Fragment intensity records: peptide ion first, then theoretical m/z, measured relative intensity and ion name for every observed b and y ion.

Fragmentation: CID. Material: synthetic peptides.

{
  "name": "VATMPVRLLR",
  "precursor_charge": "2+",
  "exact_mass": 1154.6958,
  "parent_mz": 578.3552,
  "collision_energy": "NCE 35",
  "mz_array": [171.113,175.119,272.160,288.203,377.258,378.215,401.287,403.201,434.757,442.779,491.299,493.302,500.254,528.821,557.388,599.322,656.457,753.509,755.423,868.507,884.550,981.591,985.598,1056.635],
  "intensity_array": [36,228,309,40,177,19,101,22,29,180,35,304,24,253,193,11,21,309,93,178,42,1000,55,4],
  "annotation": ["b(2)","y(1)","b(3)","y(2)","y(6)^2","b(7)^2","y(3)","b(4)","b(8)^2","y(7)^2","b(9)^2","y(8)^2","b(5)","y(9)^2","y(4)","b(6)","y(5)","y(6)","b(7)","b(8)","y(7)","b(9)","y(8)","y(9)"]
}

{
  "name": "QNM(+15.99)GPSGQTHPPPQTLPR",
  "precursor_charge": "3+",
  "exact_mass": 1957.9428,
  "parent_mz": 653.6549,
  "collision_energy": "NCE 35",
  "mz_array": [193.132,243.109,243.655,272.172,356.211,385.256,390.144,404.737,447.166,453.264,486.303,521.793,527.722,544.218,572.317,576.249,614.362,631.250,636.346,664.857,673.301,688.272,708.373,711.415,737.331,756.900,785.410,808.468,844.396,858.928,892.923,905.520,917.378,1042.579,1054.437,1143.627,1151.490],
  "intensity_array": [4,28,28,41,80,99,69,79,22,944,57,151,38,47,193,43,104,169,793,369,47,19,109,67,36,774,1000,120,20,162,19,486,43,13,33,13,6],
  "annotation": ["y(3)^2","b(2)","y(4)^2","y(2)","y(6)^2","y(3)","b(3)","y(7)^2","b(4)","y(8)^2","y(4)","y(9)^2","b(10)^2","b(5)","y(10)^2","b(11)^2","y(5)","b(6)","y(11)^2","y(12)^2","b(13)^2","b(7)","y(13)^2","y(6)","b(14)^2","y(14)^2","y(15)^2","y(7)","b(16)^2","y(16)^2","b(17)^2","y(8)","b(9)","y(9)","b(10)","y(10)","b(11)"]
}

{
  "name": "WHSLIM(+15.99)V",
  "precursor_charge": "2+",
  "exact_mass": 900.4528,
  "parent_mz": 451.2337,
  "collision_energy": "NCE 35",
  "mz_array": [262.634,265.122,319.176,324.146,358.194,392.694,411.178,491.290,524.262,578.322,637.346,715.381,784.381],
  "intensity_array": [1,308,4,26,2,1000,18,7,40,23,444,2,448],
  "annotation": ["b(4)^2","y(2)","b(5)^2","b(2)","y(6)^2","b(6)^2","b(3)","y(4)","b(4)","y(5)","b(5)","y(6)","b(6)"]
}

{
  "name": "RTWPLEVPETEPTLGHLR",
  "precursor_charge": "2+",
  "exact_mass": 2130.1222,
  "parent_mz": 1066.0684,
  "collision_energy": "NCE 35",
  "mz_array": [425.262,444.235,482.283,541.288,595.367,605.317,625.330,654.372,696.415,718.364,739.386,768.888,783.415,793.468,825.430,844.454,853.941,882.483,922.471,922.510,937.494,979.013,979.536,988.018,1023.558,1108.579,1152.601,1209.626,1249.654,1338.669,1348.722,1435.722,1477.765,1536.769,1590.849,1649.853,1687.901,1706.875,1843.934,1873.981,1957.018,1975.028],
  "intensity_array": [45,62,58,14,111,18,8,68,23,29,32,38,708,1000,33,32,31,277,122,122,52,216,216,51,941,270,36,30,503,766,602,29,38,41,25,76,95,77,34,56,142,84],
  "annotation": ["y(3)","b(3)","y(4)","b(4)","y(5)","b(10)^2","y(11)^2","b(5)","y(6)","b(12)^2","y(13)^2","b(13)^2","b(6)","y(7)","b(14)^2","y(15)^2","b(15)^2","b(7)","b(16)^2","y(8)","y(16)^2","b(17)^2","b(8)","y(17)^2","y(9)","b(9)","y(10)","b(10)","y(11)","b(11)","y(12)","b(12)","y(13)","b(13)","y(14)","b(14)","y(15)","b(15)","b(16)","y(16)","b(17)","y(17)"]
}

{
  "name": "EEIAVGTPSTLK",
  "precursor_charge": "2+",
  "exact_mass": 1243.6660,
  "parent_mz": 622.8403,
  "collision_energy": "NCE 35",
  "mz_array": [259.092,260.197,352.203,361.245,372.177,401.737,437.256,443.214,448.277,493.798,542.282,545.329,599.304,646.377,700.351,703.398,797.404,802.467,873.504,884.436,985.484,986.588,1098.568],
  "intensity_array": [39,6,1,7,53,1,3,59,5,25,234,171,38,91,47,1000,1,198,161,5,3,63,13],
  "annotation": ["b(2)","y(2)","y(7)^2","y(3)","b(3)","y(8)^2","y(9)^2","b(4)","y(4)","y(10)^2","b(5)","y(5)","b(6)","y(6)","b(7)","y(7)","b(8)","y(8)","y(9)","b(9)","b(10)","y(10)","b(11)"]
}

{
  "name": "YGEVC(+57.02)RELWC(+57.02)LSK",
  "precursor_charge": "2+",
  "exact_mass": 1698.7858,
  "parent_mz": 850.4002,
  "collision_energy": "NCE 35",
  "mz_array": [347.229,350.135,383.171,447.692,449.203,468.236,504.234,507.260,546.287,597.274,609.234,626.302,675.836,677.289,693.339,733.831,740.358,765.335,768.869,777.347,806.423,894.377,935.466,1007.461,1091.567,1193.541,1251.597,1350.666,1353.571,1466.656,1479.708,1536.730,1553.688],
  "intensity_array": [186,74,3,4,27,8,36,465,12,56,30,63,440,298,453,129,107,156,133,160,307,311,93,677,66,1000,131,38,275,505,4,49,194],
  "annotation": ["y(3)","b(3)","b(6)^2","b(7)^2","b(4)","y(7)^2","b(8)^2","y(4)","y(8)^2","b(9)^2","b(5)","y(9)^2","y(10)^2","b(10)^2","y(5)","b(11)^2","y(11)^2","b(6)","y(12)^2","b(12)^2","y(6)","b(7)","y(7)","b(8)","y(8)","b(9)","y(9)","y(10)","b(10)","b(11)","y(11)","y(12)","b(12)"]
}

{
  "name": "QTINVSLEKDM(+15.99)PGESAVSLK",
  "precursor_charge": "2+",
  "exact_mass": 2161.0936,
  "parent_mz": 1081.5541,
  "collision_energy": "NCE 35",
  "mz_array": [343.198,347.229,446.297,457.241,517.334,556.309,575.276,604.366,638.316,639.324,643.341,715.353,733.409,756.425,779.875,790.430,803.903,823.391,858.909,885.468,887.483,908.443,910.459,951.959,1013.563,1017.525,1034.519,1128.589,1149.546,1275.625,1277.641,1372.678,1406.683,1429.699,1519.767,1558.742,1606.799,1645.774,1705.868,1716.811,1815.879,1819.911,1902.911,1932.995],
  "intensity_array": [10,210,98,42,127,72,19,467,33,23,39,26,50,75,18,87,71,28,4,139,821,90,264,136,70,115,1000,289,361,221,331,61,130,12,73,49,176,17,24,12,20,15,13,2],
  "annotation": ["b(3)","y(3)","y(4)","b(4)","y(5)","b(5)","y(11)^2","y(6)","b(11)^2","y(12)^2","b(6)","b(13)^2","y(7)","b(7)","b(14)^2","y(8)","y(15)^2","b(15)^2","b(16)^2","b(8)","y(9)","b(17)^2","y(17)^2","b(18)^2","b(9)","y(19)^2","y(10)","b(10)","y(11)","b(11)","y(12)","b(12)","y(13)","b(13)","y(14)","b(14)","y(15)","b(15)","y(16)","b(16)","b(17)","y(17)","b(18)","y(18)"]
}

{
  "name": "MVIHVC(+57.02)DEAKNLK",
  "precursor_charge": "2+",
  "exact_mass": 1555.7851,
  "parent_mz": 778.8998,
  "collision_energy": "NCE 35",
  "mz_array": [231.116,260.197,344.200,374.240,409.224,428.196,481.259,489.240,492.717,502.335,528.236,538.774,573.372,580.328,592.284,607.303,649.305,663.845,702.414,705.847,713.380,740.358,817.441,855.385,977.472,984.428,1055.465,1076.541,1183.560,1213.599,1297.603,1326.683,1410.687,1425.752],
  "intensity_array": [26,32,19,130,9,14,244,10,3,59,12,29,133,363,75,1000,195,528,262,245,101,92,116,308,832,181,250,650,200,266,36,63,47,5],
  "annotation": ["b(2)","y(2)","b(3)","y(3)","y(7)^2","b(7)^2","b(4)","y(8)^2","b(8)^2","y(4)","b(9)^2","y(9)^2","y(5)","b(5)","b(10)^2","y(10)^2","b(11)^2","y(11)^2","y(6)","b(12)^2","y(12)^2","b(6)","y(7)","b(7)","y(8)","b(8)","b(9)","y(9)","b(10)","y(10)","b(11)","y(11)","b(12)","y(12)"]
}

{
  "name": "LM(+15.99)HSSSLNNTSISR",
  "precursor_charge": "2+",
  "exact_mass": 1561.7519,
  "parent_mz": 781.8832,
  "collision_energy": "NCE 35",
  "mz_array": [261.127,262.151,375.235,396.204,398.186,462.267,485.218,496.262,500.729,539.778,551.253,563.315,572.250,583.294,651.823,659.282,677.358,725.341,791.401,886.409,904.485,991.517,1000.452,1078.549,1101.499,1165.581,1188.531,1301.615,1302.640,1388.647,1449.675],
  "intensity_array": [11,34,17,2,40,64,54,2,2,12,3,46,23,5,1000,29,60,78,119,33,72,124,30,249,28,223,13,30,151,12,1],
  "annotation": ["b(2)","y(2)","y(3)","y(7)^2","b(3)","y(4)","b(4)","y(9)^2","b(9)^2","y(10)^2","b(10)^2","y(5)","b(5)","y(11)^2","y(12)^2","b(6)","y(6)","y(13)^2","y(7)","b(8)","y(8)","y(9)","b(9)","y(10)","b(10)","y(11)","b(11)","b(12)","y(12)","b(13)","y(13)"]
}

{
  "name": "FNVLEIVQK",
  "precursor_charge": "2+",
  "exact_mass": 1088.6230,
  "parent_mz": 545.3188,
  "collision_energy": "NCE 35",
  "mz_array": [244.166,262.119,275.171,361.187,365.229,374.240,414.763,471.785,474.271,487.324,603.314,616.366,716.398,729.451,815.466,828.519,942.562,943.525],
  "intensity_array": [2,641,43,370,2,111,182,24,105,216,92,549,91,1000,58,758,45,117],
  "annotation": ["y(4)^2","b(2)","y(2)","b(3)","y(6)^2","y(3)","y(7)^2","y(8)^2","b(4)","y(4)","b(5)","y(5)","b(6)","y(6)","b(7)","y(7)","y(8)","b(8)"]
}